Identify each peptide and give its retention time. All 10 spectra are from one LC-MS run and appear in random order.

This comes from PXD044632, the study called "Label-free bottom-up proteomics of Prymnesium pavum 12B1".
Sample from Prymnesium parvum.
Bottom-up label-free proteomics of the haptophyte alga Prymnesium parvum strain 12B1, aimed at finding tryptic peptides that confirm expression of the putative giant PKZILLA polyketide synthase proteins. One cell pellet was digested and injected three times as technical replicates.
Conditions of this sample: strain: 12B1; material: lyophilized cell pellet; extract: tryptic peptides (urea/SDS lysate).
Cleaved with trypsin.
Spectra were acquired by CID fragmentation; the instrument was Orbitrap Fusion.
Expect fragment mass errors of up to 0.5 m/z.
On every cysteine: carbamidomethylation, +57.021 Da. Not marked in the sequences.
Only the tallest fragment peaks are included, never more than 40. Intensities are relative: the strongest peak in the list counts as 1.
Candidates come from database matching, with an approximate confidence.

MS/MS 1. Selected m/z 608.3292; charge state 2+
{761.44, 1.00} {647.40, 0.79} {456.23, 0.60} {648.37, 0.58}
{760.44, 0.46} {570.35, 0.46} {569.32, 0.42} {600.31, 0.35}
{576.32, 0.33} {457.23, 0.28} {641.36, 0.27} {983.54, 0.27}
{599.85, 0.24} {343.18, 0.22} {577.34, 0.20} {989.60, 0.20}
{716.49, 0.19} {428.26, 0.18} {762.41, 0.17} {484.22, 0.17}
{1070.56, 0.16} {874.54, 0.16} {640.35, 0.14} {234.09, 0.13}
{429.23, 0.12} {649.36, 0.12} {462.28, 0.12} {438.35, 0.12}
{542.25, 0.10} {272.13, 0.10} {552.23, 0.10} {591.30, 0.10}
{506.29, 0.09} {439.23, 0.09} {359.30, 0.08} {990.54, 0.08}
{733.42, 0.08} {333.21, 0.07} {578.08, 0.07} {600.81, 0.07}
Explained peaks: 234.09 is y2 | 333.21 is y3 | 462.28 is y4 | 576.32 is y5 | 647.40 is y6 | 760.44 is y7 | 343.18 is b4 | 456.23 is b5 | 569.32 is b6 | 640.35 is b7 | 438.35 is b5-H2O | 428.26 is a5 | 600.31 is precursor-NH3++
Best candidate: GGIDILANEVSK, 99%
RT: 80.0 min

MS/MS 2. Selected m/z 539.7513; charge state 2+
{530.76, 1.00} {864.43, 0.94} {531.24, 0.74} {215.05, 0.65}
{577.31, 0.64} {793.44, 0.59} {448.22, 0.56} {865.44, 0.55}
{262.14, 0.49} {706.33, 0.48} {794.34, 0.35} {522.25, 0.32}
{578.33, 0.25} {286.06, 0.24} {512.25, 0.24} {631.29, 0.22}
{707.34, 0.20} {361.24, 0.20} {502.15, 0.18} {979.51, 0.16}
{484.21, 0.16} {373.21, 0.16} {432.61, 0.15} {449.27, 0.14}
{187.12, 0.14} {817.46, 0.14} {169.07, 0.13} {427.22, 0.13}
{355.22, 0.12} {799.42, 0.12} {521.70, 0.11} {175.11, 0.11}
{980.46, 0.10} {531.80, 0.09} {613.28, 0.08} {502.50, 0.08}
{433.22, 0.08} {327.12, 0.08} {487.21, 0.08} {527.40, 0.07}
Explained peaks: 175.11 is y1 | 262.14 is y2 | 361.24 is y3 | 448.22 is y4 | 577.31 is y5 | 706.33 is y6 | 793.44 is y7 | 864.43 is y8 | 979.51 is y9 | 215.05 is b2 | 286.06 is b3 | 373.21 is b4 | 502.15 is b5 | 631.29 is b6 | 817.46 is b8 | 355.22 is b4-H2O | 484.21 is b5-H2O | 613.28 is b6-H2O | 799.42 is b8-H2O | 187.12 is a2 | 530.76 is precursor-H2O++ | 449.27 is y4 iso1 | 578.33 is y5 iso1 | 707.34 is y6 iso1 | 794.34 is y7 iso1 | 865.44 is y8 iso1 | 980.46 is y9 iso1
Best candidate: VDASEESVSR, 99%
RT: 21.5 min

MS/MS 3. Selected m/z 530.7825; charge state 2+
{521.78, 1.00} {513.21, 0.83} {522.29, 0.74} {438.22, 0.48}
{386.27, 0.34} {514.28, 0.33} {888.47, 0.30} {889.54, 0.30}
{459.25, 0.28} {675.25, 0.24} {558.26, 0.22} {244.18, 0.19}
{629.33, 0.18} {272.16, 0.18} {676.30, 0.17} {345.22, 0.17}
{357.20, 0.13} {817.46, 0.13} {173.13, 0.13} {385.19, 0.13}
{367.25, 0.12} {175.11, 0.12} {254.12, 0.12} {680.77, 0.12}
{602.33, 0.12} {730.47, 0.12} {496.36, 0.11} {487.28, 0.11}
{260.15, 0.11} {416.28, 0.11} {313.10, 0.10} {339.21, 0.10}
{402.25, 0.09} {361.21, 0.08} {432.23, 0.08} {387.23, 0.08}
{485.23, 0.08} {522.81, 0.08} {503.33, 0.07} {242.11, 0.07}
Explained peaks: 244.18 is y2 | 345.22 is y3 | 402.25 is y4 | 459.25 is y5 | 558.26 is y6 | 629.33 is y7 | 730.47 is y8 | 888.47 is y10 | 173.13 is b2 | 260.15 is b3 | 432.23 is b5 | 503.33 is b6 | 602.33 is b7 | 817.46 is b10 | 385.19 is y4-NH3 | 242.11 is b3-H2O | 313.10 is b4-H2O | 485.23 is b6-H2O | 521.78 is precursor-H2O++
Best candidate: TASATAVGGTPK, 99%
RT: 16.9 min

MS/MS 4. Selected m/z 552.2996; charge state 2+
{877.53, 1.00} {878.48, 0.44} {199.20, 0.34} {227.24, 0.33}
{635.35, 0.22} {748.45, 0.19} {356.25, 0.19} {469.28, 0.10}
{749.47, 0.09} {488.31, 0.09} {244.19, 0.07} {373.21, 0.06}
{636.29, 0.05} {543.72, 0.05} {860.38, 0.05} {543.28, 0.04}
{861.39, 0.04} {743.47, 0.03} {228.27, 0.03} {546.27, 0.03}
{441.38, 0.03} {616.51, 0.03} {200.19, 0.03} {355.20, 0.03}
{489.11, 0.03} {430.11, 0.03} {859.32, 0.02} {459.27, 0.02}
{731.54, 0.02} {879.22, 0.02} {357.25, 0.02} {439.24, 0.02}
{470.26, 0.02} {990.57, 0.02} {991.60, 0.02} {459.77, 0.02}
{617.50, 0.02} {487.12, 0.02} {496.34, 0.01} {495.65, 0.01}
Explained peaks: 244.19 is y2 | 373.21 is y3 | 488.31 is y4 | 635.35 is y5 | 748.45 is y6 | 877.53 is y7 | 227.24 is b2 | 356.25 is b3 | 469.28 is b4 | 616.51 is b5 | 355.20 is y3-H2O | 859.32 is y7-H2O | 199.20 is a2 | 441.38 is a4 | 543.28 is precursor-H2O++ | 357.25 is b3 iso1 | 489.11 is y4 iso1 | 617.50 is b5 iso1 | 636.29 is y5 iso1 | 749.47 is y6 iso1 | 878.48 is y7 iso1
Best candidate: LIEIFDEPK, 99%
RT: 83.9 min

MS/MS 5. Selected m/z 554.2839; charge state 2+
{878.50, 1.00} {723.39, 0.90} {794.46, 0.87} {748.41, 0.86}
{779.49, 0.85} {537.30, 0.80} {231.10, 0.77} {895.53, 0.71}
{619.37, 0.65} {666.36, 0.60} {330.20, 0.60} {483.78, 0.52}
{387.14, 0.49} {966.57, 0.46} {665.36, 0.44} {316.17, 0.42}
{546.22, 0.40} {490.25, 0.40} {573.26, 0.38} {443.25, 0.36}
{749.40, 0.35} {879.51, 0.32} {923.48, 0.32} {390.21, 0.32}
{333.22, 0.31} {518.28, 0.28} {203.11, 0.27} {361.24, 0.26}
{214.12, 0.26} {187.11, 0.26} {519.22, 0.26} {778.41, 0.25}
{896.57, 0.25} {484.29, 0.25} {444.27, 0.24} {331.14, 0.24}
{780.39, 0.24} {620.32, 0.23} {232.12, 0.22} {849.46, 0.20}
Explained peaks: 518.28 is y4 | 665.36 is y5 | 333.22 is y5++ | 778.41 is y6 | 231.10 is b2 | 330.20 is b3 | 443.25 is b4 | 214.12 is b2-NH3 | 203.11 is a2
Best candidate: TEVLFDEVR, 99%
RT: 74.8 min

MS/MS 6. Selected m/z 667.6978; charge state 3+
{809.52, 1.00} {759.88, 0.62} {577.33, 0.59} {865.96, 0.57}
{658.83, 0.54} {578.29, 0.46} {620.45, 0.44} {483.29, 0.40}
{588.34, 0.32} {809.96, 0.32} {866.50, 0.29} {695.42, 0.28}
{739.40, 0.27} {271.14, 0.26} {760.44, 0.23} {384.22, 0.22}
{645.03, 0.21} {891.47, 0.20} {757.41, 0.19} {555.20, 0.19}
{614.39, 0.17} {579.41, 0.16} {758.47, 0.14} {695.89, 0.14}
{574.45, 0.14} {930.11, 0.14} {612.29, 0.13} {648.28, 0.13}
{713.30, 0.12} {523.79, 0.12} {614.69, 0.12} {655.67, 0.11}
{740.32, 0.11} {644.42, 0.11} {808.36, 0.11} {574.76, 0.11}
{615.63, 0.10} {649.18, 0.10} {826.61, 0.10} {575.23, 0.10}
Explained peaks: 648.28 is y5 | 523.79 is y9++ | 588.34 is y10++ | 645.03 is y11++ | 759.88 is y13++ | 809.52 is y14++ | 865.96 is y15++ | 930.11 is y16++ | 620.45 is y16+++ | 271.14 is b3 | 384.22 is b4 | 483.29 is b5 | 612.29 is b6 | 713.30 is b7 | 826.61 is b8 | 577.33 is b11++ | 808.36 is b8-H2O | 695.42 is y12++ or b7-H2O
Best candidate: AAQIVETLEPTEAKPYLK, 99%
RT: 81.4 min

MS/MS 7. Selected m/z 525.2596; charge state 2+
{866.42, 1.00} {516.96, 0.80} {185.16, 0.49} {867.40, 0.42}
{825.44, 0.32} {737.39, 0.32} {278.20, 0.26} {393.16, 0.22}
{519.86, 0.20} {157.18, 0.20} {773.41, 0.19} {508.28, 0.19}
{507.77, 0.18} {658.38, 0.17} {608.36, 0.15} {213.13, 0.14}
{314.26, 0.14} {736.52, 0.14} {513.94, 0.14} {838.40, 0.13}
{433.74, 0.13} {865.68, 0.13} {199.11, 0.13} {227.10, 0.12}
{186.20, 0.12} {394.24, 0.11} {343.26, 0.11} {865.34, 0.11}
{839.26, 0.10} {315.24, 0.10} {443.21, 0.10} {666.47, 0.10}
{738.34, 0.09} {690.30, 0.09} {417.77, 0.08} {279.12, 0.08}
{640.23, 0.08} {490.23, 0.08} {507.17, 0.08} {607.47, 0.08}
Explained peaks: 278.20 is y2 | 393.16 is y3 | 607.47 is y5 | 736.52 is y6 | 865.68 is y7 | 490.23 is y8++ | 185.16 is b2 | 314.26 is b3 | 443.21 is b4 | 640.23 is b6-NH3 | 157.18 is a2
Best candidate: ALEETIDMK, 99%
RT: 54.6 min

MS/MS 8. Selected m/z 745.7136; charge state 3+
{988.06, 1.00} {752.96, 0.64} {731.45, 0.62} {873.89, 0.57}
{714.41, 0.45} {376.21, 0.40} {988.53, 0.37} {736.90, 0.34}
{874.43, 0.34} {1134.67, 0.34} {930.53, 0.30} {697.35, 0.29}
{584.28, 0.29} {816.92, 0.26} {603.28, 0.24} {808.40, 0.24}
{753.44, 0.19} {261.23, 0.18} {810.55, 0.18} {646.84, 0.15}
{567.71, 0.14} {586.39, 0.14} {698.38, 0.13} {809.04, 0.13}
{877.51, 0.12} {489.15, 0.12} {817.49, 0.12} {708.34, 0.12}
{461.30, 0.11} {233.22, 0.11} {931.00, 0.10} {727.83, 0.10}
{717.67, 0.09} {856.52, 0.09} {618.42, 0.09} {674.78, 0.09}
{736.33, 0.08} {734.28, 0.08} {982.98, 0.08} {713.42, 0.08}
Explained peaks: 584.28 is y6 | 697.35 is y7 | 810.55 is y8 | 1134.67 is y11 | 567.71 is y11++ | 646.84 is y13++ | 752.96 is y15++ | 816.92 is y16++ | 873.89 is y17++ | 930.53 is y18++ | 988.06 is y19++ | 708.34 is y20+++ | 261.23 is b2 | 376.21 is b3 | 489.15 is b4 | 731.45 is b6 | 586.39 is b5-NH3 | 714.41 is b6-NH3 | 233.22 is a2 | 461.30 is a4 | 603.28 is b5 or y12++ | 808.40 is y16-NH3++ or y16-H2O++ | 698.38 is y7 iso1
Best candidate: IFDLNQPDSAPNILLGHGEGK, 99%
RT: 95.6 min

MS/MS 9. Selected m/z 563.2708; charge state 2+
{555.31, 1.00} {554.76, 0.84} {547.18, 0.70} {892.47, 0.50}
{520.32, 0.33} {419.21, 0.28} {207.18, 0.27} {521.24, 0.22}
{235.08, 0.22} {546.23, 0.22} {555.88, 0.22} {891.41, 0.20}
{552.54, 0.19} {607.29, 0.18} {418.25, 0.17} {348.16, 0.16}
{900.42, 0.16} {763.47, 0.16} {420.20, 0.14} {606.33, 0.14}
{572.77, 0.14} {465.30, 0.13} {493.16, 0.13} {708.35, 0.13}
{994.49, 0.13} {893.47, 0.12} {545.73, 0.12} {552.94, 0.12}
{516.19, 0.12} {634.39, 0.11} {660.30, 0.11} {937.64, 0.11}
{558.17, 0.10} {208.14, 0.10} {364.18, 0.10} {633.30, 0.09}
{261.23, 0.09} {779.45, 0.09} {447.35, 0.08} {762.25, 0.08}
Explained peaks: 261.23 is y2 | 348.16 is y3 | 419.21 is y4 | 520.32 is y5 | 633.30 is y6 | 762.25 is y7 | 891.41 is y8 | 235.08 is b2 | 364.18 is b3 | 493.16 is b4 | 606.33 is b5 | 207.18 is a2
Best candidate: SFEELTASNK, 99%
RT: 47.3 min

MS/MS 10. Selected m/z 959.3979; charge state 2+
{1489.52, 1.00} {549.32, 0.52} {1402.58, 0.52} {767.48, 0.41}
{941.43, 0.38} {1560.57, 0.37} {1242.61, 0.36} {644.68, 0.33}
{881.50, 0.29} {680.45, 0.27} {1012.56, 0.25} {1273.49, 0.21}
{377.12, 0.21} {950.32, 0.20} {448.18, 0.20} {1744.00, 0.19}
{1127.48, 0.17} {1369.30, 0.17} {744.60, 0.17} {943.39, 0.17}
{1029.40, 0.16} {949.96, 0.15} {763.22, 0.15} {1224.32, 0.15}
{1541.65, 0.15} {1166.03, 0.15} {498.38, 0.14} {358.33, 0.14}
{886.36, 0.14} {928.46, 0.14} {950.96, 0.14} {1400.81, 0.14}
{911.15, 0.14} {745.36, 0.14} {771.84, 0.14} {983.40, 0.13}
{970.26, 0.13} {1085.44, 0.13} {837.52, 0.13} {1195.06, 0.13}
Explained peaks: 377.12 is y3 | 448.18 is y4 | 549.32 is y5 | 680.45 is y6 | 767.48 is y7 | 881.50 is y8 | 1012.56 is y9 | 1127.48 is y10 | 1242.61 is y11 | 1402.58 is y12 | 1489.52 is y13 | 1560.57 is y14 | 837.52 is y15++ | 358.33 is b3 | 1541.65 is b14 | 771.84 is y14-H2O++ | 498.38 is b5-H2O | 763.22 is a7 | 950.32 is precursor-H2O++
Best candidate: MLLASCDDMNSMTAMAR, 99%
RT: 90.7 min